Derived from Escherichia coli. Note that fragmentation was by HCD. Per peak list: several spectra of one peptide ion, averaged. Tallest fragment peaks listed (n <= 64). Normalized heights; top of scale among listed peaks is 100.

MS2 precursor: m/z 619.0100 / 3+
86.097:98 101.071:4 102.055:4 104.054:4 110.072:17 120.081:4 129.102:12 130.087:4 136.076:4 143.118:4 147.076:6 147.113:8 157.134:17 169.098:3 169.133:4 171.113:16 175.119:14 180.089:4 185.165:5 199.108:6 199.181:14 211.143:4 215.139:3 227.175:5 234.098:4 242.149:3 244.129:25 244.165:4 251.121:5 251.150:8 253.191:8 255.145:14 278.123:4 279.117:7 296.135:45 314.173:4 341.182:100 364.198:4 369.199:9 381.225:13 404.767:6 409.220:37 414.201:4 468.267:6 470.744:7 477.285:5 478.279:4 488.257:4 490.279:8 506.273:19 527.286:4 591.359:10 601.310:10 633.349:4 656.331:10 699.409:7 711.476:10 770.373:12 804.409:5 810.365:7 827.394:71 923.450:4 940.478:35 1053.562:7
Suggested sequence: M(+15.99)SKVRLAIIGNGMVGHR (99%)
Mods: oxidation on M1; Chemical formula: C78H139N27O21S2; Calculated monoisotopic mass: 1854.0080 Da; Protein's organism: Escherichia coli; Residues the ladder does not order: M1-A7, G12-M13, G15-H16
Fragment ions: 86.097 -> Imm-L/I, 827.394 -> y8, 940.478 -> y9, 110.072 -> Imm-H, 175.119 -> y1, 770.373 -> y7, 601.310 -> b5-NH3, 656.331 -> y6, 369.199 -> y3, 470.744 -> y9++, 810.365 -> y8-NH3, 1053.562 -> y10, 468.267 -> y4, 527.286 -> y10++, 414.201 -> y8++, 923.450 -> y9-NH3, 104.054 -> Imm-M